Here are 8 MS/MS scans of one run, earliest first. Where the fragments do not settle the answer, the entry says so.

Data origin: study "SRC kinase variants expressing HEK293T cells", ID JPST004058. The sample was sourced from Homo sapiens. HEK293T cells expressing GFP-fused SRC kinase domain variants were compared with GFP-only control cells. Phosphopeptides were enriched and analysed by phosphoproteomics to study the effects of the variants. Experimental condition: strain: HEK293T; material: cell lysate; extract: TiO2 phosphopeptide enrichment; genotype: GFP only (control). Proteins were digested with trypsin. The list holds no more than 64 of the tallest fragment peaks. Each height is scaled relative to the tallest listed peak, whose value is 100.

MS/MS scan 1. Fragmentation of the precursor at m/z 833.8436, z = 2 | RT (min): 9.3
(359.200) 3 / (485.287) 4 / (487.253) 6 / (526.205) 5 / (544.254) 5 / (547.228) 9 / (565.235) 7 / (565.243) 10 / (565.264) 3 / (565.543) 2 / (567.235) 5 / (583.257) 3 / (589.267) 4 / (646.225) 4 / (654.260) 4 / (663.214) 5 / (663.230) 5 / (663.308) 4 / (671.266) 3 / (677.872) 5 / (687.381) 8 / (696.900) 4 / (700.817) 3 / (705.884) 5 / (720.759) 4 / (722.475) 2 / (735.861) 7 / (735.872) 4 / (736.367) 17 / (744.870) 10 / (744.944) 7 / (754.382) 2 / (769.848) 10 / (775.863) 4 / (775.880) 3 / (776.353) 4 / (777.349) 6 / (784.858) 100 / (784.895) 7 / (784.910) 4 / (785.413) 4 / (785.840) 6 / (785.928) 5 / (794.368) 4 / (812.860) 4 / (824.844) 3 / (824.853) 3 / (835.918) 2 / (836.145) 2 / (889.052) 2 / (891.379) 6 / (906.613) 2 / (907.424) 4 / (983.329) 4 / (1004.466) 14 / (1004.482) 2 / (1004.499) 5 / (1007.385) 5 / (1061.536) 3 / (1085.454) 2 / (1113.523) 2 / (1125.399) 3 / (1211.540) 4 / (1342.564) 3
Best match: VKSS(ph)T(ph)PPRQS(ph)PSR
Conf.: 0.50
Not ruled out: VKS(ph)ST(ph)PPRQS(ph)PSR (confidence 0.35)
The doubt is over which residue is modified.
Fragment assignments (first sequence):
(359.200) 3 y3 / (485.287) 4 ? / (487.253) 6 ? / (526.205) 5 y4 / (544.254) 5 y9-H3PO4 2+ / (547.228) 9 ? / (565.235) 7 b5-H3PO4 / (565.243) 10 ? / (565.264) 3 ? / (565.543) 2 ? / (567.235) 5 ? / (583.257) 3 ? / (589.267) 4 ? / (646.225) 4 b10-NH3 2+ / (654.260) 4 y5 / (663.214) 5 b5 / (663.230) 5 ? / (663.308) 4 ? / (671.266) 3 y11-H3PO4 2+ / (677.872) 5 ? / (687.381) 8 ? / (696.900) 4 ? / (700.817) 3 ? / (705.884) 5 ? / (720.759) 4 ? / (722.475) 2 ? / (735.861) 7 ? / (735.872) 4 ? / (736.367) 17 ? / (744.870) 10 ? / (744.944) 7 ? / (754.382) 2 ? / (769.848) 10 ? / (775.863) 4 ? / (775.880) 3 ? / (776.353) 4 ? / (777.349) 6 ? / (784.858) 100 precursor-H3PO4 2+ / (784.895) 7 ? / (784.910) 4 ? / (785.413) 4 ? / (785.840) 6 ? / (785.928) 5 ? / (794.368) 4 ? / (812.860) 4 ? / (824.844) 3 precursor-H2O 2+ / (824.853) 3 ? / (835.918) 2 ? / (836.145) 2 ? / (889.052) 2 ? / (891.379) 6 ? / (906.613) 2 ? / (907.424) 4 y7 / (983.329) 4 ? / (1004.466) 14 y8 / (1004.482) 2 ? / (1004.499) 5 ? / (1007.385) 5 ? / (1061.536) 3 ? / (1085.454) 2 ? / (1113.523) 2 ? / (1125.399) 3 ? / (1211.540) 4 ? / (1342.564) 3 ?

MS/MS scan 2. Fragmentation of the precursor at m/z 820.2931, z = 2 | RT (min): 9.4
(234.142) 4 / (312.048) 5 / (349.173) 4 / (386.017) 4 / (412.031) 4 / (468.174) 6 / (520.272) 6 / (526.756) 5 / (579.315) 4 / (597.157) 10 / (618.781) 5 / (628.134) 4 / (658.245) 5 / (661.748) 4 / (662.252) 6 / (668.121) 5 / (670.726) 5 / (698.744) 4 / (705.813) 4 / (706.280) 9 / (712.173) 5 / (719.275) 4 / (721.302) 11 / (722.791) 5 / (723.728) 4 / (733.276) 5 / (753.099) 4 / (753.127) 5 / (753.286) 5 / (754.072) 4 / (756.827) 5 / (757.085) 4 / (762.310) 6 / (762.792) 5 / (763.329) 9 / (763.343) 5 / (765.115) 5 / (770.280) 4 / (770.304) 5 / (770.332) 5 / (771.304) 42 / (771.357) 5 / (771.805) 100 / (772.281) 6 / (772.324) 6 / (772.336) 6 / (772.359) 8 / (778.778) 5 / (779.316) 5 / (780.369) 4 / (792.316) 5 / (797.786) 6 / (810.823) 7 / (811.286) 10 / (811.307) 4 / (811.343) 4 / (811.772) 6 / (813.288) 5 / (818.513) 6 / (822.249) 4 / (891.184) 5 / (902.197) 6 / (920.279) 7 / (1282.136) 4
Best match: DSDRYS(ph)DNEEDSK
Conf.: 0.70
Not ruled out: DSDRY(ph)SDNEEDSK (confidence 0.10); DS(ph)DRYSDNEEDSK (confidence 0.10)
The doubt is over which residue is modified.
Fragment assignments (first sequence):
(234.142) 4 y2 / (312.048) 5 ? / (349.173) 4 y3 / (386.017) 4 ? / (412.031) 4 ? / (468.174) 6 b8-H3PO4 2+ / (520.272) 6 ? / (526.756) 5 ? / (579.315) 4 ? / (597.157) 10 ? / (618.781) 5 ? / (628.134) 4 ? / (658.245) 5 ? / (661.748) 4 y10 2+ / (662.252) 6 y10 2+ isotope / (668.121) 5 ? / (670.726) 5 ? / (698.744) 4 ? / (705.813) 4 ? / (706.280) 9 b6-H3PO4 / (712.173) 5 ? / (719.275) 4 y11 2+ / (721.302) 11 y6 / (722.791) 5 ? / (723.728) 4 ? / (733.276) 5 ? / (753.099) 4 ? / (753.127) 5 ? / (753.286) 5 ? / (754.072) 4 ? / (756.827) 5 ? / (757.085) 4 ? / (762.310) 6 ? / (762.792) 5 y12 2+ / (763.329) 9 ? / (763.343) 5 ? / (765.115) 5 ? / (770.280) 4 ? / (770.304) 5 ? / (770.332) 5 ? / (771.304) 42 precursor-H3PO4 2+ / (771.357) 5 ? / (771.805) 100 ? / (772.281) 6 ? / (772.324) 6 ? / (772.336) 6 ? / (772.359) 8 ? / (778.778) 5 ? / (779.316) 5 ? / (780.369) 4 ? / (792.316) 5 ? / (797.786) 6 ? / (810.823) 7 ? / (811.286) 10 precursor-H2O 2+ / (811.307) 4 ? / (811.343) 4 ? / (811.772) 6 precursor-NH3 2+ / (813.288) 5 ? / (818.513) 6 ? / (822.249) 4 ? / (891.184) 5 ? / (902.197) 6 ? / (920.279) 7 ? / (1282.136) 4 ?

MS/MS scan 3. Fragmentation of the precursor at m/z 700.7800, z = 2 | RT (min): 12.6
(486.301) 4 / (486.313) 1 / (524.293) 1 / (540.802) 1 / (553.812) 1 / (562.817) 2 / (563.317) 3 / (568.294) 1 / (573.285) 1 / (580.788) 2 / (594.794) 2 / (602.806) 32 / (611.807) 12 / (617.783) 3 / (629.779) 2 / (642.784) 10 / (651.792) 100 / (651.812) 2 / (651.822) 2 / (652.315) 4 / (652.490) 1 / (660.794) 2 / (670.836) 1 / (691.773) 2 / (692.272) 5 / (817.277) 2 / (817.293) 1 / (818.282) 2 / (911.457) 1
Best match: S(ph)RS(ph)RTS(ph)PITR
Conf.: 0.30
Not ruled out: S(ph)RSRT(ph)S(ph)PITR (confidence 0.20); SRS(ph)RT(ph)S(ph)PITR (confidence 0.05); another sequence or form (confidence 0.45)
The doubt is over which residue is modified.
Fragment assignments (first sequence):
(486.301) 4 y4 / (486.313) 1 ? / (524.293) 1 ? / (540.802) 1 ? / (553.812) 1 ? / (562.817) 2 ? / (563.317) 3 ? / (568.294) 1 y9-H3PO4 2+ / (573.285) 1 ? / (580.788) 2 ? / (594.794) 2 ? / (602.806) 32 ? / (611.807) 12 ? / (617.783) 3 ? / (629.779) 2 ? / (642.784) 10 ? / (651.792) 100 precursor-H3PO4 2+ / (651.812) 2 ? / (651.822) 2 ? / (652.315) 4 ? / (652.490) 1 ? / (660.794) 2 ? / (670.836) 1 ? / (691.773) 2 precursor-H2O 2+ / (692.272) 5 precursor-NH3 2+ / (817.277) 2 b6-H3PO4 / (817.293) 1 ? / (818.282) 2 ? / (911.457) 1 ?

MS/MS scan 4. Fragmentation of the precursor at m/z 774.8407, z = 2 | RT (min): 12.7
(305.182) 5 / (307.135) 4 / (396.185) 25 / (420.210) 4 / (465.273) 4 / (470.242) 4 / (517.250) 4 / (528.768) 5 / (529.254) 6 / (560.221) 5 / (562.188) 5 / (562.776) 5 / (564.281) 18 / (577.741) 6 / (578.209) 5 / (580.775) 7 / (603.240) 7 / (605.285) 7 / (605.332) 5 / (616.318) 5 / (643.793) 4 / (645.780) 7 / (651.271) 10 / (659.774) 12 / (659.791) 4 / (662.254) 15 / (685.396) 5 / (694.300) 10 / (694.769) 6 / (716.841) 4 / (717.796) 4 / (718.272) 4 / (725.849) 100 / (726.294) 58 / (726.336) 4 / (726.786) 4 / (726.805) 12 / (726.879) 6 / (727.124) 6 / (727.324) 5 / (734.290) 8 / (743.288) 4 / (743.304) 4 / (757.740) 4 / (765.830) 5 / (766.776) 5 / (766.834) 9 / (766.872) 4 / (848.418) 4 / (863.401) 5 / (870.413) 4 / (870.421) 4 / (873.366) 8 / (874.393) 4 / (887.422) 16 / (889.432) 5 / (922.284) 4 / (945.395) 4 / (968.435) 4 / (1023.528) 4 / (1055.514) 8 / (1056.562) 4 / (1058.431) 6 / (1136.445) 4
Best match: PASAS(ph)PAPNANADGTK
Conf.: 0.85
Not ruled out: another sequence or form (confidence 0.15)
Fragment assignments:
(305.182) 5 y3 / (307.135) 4 ? / (396.185) 25 b5-H3PO4 / (420.210) 4 y4 / (465.273) 4 ? / (470.242) 4 ? / (517.250) 4 ? / (528.768) 5 ? / (529.254) 6 ? / (560.221) 5 ? / (562.188) 5 ? / (562.776) 5 y12-H3PO4 2+ / (564.281) 18 b7-H3PO4 / (577.741) 6 ? / (578.209) 5 ? / (580.775) 7 ? / (603.240) 7 y12-NH3 2+ / (605.285) 7 y6 / (605.332) 5 ? / (616.318) 5 ? / (643.793) 4 ? / (645.780) 7 ? / (651.271) 10 ? / (659.774) 12 ? / (659.791) 4 ? / (662.254) 15 b7 / (685.396) 5 ? / (694.300) 10 ? / (694.769) 6 ? / (716.841) 4 ? / (717.796) 4 y15-NH3 2+ / (718.272) 4 ? / (725.849) 100 precursor-H3PO4 2+ / (726.294) 58 ? / (726.336) 4 ? / (726.786) 4 ? / (726.805) 12 ? / (726.879) 6 ? / (727.124) 6 ? / (727.324) 5 ? / (734.290) 8 ? / (743.288) 4 ? / (743.304) 4 ? / (757.740) 4 ? / (765.830) 5 precursor-H2O 2+ / (766.776) 5 ? / (766.834) 9 ? / (766.872) 4 ? / (848.418) 4 ? / (863.401) 5 ? / (870.413) 4 ? / (870.421) 4 ? / (873.366) 8 ? / (874.393) 4 ? / (887.422) 16 y9 / (889.432) 5 ? / (922.284) 4 ? / (945.395) 4 ? / (968.435) 4 ? / (1023.528) 4 ? / (1055.514) 8 y11 / (1056.562) 4 ? / (1058.431) 6 b11 / (1136.445) 4 ?

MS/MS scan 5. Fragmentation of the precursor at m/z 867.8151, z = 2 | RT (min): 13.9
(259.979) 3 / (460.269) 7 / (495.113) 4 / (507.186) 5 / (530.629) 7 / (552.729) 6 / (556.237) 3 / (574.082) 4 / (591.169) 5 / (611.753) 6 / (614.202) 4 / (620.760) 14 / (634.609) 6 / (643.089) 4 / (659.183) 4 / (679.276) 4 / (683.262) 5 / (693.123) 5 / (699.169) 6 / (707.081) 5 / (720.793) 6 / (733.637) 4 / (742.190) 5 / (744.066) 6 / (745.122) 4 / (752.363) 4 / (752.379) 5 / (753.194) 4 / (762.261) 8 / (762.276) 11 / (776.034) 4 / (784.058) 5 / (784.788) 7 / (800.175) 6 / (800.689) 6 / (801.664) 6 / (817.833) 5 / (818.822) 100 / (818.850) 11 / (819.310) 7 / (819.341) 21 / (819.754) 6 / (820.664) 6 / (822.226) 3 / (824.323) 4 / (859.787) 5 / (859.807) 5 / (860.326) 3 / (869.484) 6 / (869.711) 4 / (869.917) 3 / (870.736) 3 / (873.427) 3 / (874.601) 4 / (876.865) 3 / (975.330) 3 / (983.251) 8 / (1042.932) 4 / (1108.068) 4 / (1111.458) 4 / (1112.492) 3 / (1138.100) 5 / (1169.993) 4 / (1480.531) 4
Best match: no reliable match

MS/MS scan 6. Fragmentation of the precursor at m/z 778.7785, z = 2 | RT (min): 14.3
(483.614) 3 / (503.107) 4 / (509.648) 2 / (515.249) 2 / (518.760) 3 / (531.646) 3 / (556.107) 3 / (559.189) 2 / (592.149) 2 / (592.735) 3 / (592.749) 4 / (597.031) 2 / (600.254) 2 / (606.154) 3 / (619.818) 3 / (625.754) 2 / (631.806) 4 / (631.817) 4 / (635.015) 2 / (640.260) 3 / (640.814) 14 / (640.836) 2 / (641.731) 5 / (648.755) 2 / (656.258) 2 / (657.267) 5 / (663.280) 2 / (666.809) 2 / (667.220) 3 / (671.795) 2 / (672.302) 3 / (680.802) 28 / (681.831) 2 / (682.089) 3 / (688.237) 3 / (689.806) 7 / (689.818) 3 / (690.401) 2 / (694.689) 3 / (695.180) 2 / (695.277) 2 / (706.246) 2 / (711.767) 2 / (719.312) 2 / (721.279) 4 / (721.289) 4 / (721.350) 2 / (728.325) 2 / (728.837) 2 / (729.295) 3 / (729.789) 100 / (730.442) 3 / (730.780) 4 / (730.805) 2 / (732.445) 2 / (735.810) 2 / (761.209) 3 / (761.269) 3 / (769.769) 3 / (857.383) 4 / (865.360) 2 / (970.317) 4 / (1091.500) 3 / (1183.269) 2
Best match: S(ph)RS(ph)TTAHS(ph)WQR
Conf.: 0.25
Not ruled out: S(ph)RST(ph)TAHS(ph)WQR (confidence 0.10); another sequence or form (confidence 0.65)
The doubt is over which residue is modified.
Fragment assignments (first sequence):
(483.614) 3 ? / (503.107) 4 ? / (509.648) 2 ? / (515.249) 2 ? / (518.760) 3 ? / (531.646) 3 ? / (556.107) 3 ? / (559.189) 2 ? / (592.149) 2 b4 / (592.735) 3 ? / (592.749) 4 ? / (597.031) 2 ? / (600.254) 2 ? / (606.154) 3 ? / (619.818) 3 ? / (625.754) 2 ? / (631.806) 4 ? / (631.817) 4 ? / (635.015) 2 ? / (640.260) 3 ? / (640.814) 14 ? / (640.836) 2 ? / (641.731) 5 ? / (648.755) 2 ? / (656.258) 2 y4 / (657.267) 5 ? / (663.280) 2 ? / (666.809) 2 ? / (667.220) 3 ? / (671.795) 2 ? / (672.302) 3 ? / (680.802) 28 ? / (681.831) 2 ? / (682.089) 3 ? / (688.237) 3 ? / (689.806) 7 ? / (689.818) 3 ? / (690.401) 2 ? / (694.689) 3 ? / (695.180) 2 ? / (695.277) 2 y10 2+ / (706.246) 2 ? / (711.767) 2 ? / (719.312) 2 ? / (721.279) 4 ? / (721.289) 4 ? / (721.350) 2 ? / (728.325) 2 ? / (728.837) 2 ? / (729.295) 3 ? / (729.789) 100 precursor-H3PO4 2+ / (730.442) 3 ? / (730.780) 4 ? / (730.805) 2 ? / (732.445) 2 ? / (735.810) 2 ? / (761.209) 3 ? / (761.269) 3 ? / (769.769) 3 precursor-H2O 2+ / (857.383) 4 ? / (865.360) 2 ? / (970.317) 4 b8-H3PO4 / (1091.500) 3 ? / (1183.269) 2 ?

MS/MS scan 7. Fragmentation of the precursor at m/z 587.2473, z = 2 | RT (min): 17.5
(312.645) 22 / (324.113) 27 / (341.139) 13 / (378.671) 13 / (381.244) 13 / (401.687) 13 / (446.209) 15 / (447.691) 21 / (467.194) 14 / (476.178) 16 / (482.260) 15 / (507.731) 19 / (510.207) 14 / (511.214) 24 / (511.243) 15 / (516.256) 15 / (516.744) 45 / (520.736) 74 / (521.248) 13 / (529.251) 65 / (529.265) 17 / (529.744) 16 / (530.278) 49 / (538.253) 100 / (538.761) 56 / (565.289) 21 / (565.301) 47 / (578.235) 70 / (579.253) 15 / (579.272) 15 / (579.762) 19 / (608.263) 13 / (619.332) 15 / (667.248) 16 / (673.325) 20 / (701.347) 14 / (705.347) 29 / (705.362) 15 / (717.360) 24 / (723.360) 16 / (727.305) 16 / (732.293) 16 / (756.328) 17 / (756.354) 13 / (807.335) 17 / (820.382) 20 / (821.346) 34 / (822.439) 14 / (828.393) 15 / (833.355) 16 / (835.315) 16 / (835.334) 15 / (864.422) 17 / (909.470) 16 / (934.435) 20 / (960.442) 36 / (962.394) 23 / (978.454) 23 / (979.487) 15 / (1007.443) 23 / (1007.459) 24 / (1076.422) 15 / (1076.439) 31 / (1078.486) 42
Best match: PNETS(ph)PSFSK
Conf.: 0.85
Not ruled out: PNET(ph)SPSFSK (confidence 0.15)
The doubt is over which residue is modified.
Fragment assignments (first sequence):
(312.645) 22 ? / (324.113) 27 b3-NH3 / (341.139) 13 b3 / (378.671) 13 ? / (381.244) 13 ? / (401.687) 13 ? / (446.209) 15 ? / (447.691) 21 ? / (467.194) 14 ? / (476.178) 16 ? / (482.260) 15 ? / (507.731) 19 ? / (510.207) 14 ? / (511.214) 24 b5-H3PO4 / (511.243) 15 ? / (516.256) 15 ? / (516.744) 45 ? / (520.736) 74 ? / (521.248) 13 ? / (529.251) 65 ? / (529.265) 17 ? / (529.744) 16 ? / (530.278) 49 ? / (538.253) 100 precursor-H3PO4 2+ / (538.761) 56 ? / (565.289) 21 ? / (565.301) 47 y5 / (578.235) 70 precursor-H2O 2+ / (579.253) 15 ? / (579.272) 15 ? / (579.762) 19 ? / (608.263) 13 b6-H3PO4 / (619.332) 15 ? / (667.248) 16 ? / (673.325) 20 ? / (701.347) 14 ? / (705.347) 29 ? / (705.362) 15 ? / (717.360) 24 ? / (723.360) 16 ? / (727.305) 16 ? / (732.293) 16 y6 / (756.328) 17 ? / (756.354) 13 ? / (807.335) 17 ? / (820.382) 20 ? / (821.346) 34 ? / (822.439) 14 ? / (828.393) 15 ? / (833.355) 16 y7 / (835.315) 16 ? / (835.334) 15 ? / (864.422) 17 y8-H3PO4 / (909.470) 16 ? / (934.435) 20 ? / (960.442) 36 ? / (962.394) 23 y8 / (978.454) 23 y9-H3PO4 / (979.487) 15 ? / (1007.443) 23 ? / (1007.459) 24 ? / (1076.422) 15 y9 / (1076.439) 31 ? / (1078.486) 42 ?

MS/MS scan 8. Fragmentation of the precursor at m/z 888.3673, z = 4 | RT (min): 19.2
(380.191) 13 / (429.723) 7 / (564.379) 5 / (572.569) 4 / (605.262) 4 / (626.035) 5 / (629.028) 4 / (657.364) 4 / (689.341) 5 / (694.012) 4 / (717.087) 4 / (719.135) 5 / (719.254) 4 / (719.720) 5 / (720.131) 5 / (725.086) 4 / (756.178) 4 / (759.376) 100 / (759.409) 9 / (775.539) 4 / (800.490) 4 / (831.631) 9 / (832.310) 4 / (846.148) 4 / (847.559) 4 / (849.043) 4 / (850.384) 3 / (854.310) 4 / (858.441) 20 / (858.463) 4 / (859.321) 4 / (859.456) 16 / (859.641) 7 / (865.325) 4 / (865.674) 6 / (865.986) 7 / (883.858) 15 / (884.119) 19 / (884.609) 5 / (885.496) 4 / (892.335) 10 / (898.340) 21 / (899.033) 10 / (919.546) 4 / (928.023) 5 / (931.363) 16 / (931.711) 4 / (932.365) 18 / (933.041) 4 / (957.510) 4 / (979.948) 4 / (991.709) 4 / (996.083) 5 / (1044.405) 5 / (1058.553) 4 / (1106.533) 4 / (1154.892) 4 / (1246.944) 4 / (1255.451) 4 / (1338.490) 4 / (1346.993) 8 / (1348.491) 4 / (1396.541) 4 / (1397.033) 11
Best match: S(ph)SSQRS(ph)PSPGPNHTSNSS(ph)NASNATVVPQNSSAR
Conf.: 0.05
Not ruled out: S(ph)SSQRS(ph)PSPGPNHTSNS(ph)SNASNATVVPQNSSAR (confidence 0.05); S(ph)SSQRSPS(ph)PGPNHTSNSS(ph)NASNATVVPQNSSAR (confidence 0.05); S(ph)SSQRSPS(ph)PGPNHTSNS(ph)SNASNATVVPQNSSAR (confidence 0.05); another sequence or form (confidence 0.80)
The doubt is over which residue is modified.
Fragment assignments (first sequence):
(380.191) 13 y7 2+ / (429.723) 7 y8 2+ / (564.379) 5 ? / (572.569) 4 ? / (605.262) 4 ? / (626.035) 5 ? / (629.028) 4 ? / (657.364) 4 ? / (689.341) 5 ? / (694.012) 4 ? / (717.087) 4 ? / (719.135) 5 ? / (719.254) 4 ? / (719.720) 5 ? / (720.131) 5 ? / (725.086) 4 ? / (756.178) 4 ? / (759.376) 100 y7 / (759.409) 9 ? / (775.539) 4 ? / (800.490) 4 ? / (831.631) 9 b23 3+ / (832.310) 4 ? / (846.148) 4 ? / (847.559) 4 ? / (849.043) 4 ? / (850.384) 3 ? / (854.310) 4 ? / (858.441) 20 y8 / (858.463) 4 ? / (859.321) 4 ? / (859.456) 16 ? / (859.641) 7 ? / (865.325) 4 b24 3+ / (865.674) 6 ? / (865.986) 7 ? / (883.858) 15 precursor-H2O 4+ / (884.119) 19 precursor-NH3 4+ / (884.609) 5 ? / (885.496) 4 ? / (892.335) 10 ? / (898.340) 21 b25 3+ / (899.033) 10 ? / (919.546) 4 ? / (928.023) 5 ? / (931.363) 16 b26 3+ / (931.711) 4 ? / (932.365) 18 ? / (933.041) 4 ? / (957.510) 4 y9 / (979.948) 4 ? / (991.709) 4 ? / (996.083) 5 ? / (1044.405) 5 b29 3+ / (1058.553) 4 y10 / (1106.533) 4 ? / (1154.892) 4 ? / (1246.944) 4 b23 2+ / (1255.451) 4 ? / (1338.490) 4 b25-NH3 2+ / (1346.993) 8 b25 2+ / (1348.491) 4 ? / (1396.541) 4 b26 2+ / (1397.033) 11 b26 2+ isotope